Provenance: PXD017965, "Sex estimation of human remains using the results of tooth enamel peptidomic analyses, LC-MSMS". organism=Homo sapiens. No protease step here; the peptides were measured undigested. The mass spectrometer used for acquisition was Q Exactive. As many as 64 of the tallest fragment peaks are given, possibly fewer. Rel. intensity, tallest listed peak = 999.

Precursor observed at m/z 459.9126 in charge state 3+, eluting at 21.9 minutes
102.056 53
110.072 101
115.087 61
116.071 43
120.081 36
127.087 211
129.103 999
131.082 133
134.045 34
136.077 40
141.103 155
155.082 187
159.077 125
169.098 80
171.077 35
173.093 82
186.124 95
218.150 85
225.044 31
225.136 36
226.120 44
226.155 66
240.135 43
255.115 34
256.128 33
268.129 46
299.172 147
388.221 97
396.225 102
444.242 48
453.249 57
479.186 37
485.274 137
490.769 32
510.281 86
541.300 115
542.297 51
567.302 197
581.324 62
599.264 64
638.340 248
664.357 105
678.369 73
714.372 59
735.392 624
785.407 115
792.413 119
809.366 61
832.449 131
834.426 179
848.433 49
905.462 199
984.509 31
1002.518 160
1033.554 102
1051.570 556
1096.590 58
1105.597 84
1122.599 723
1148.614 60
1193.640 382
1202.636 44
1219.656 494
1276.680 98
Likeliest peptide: not identified
Neutral mass: 1376.716 Da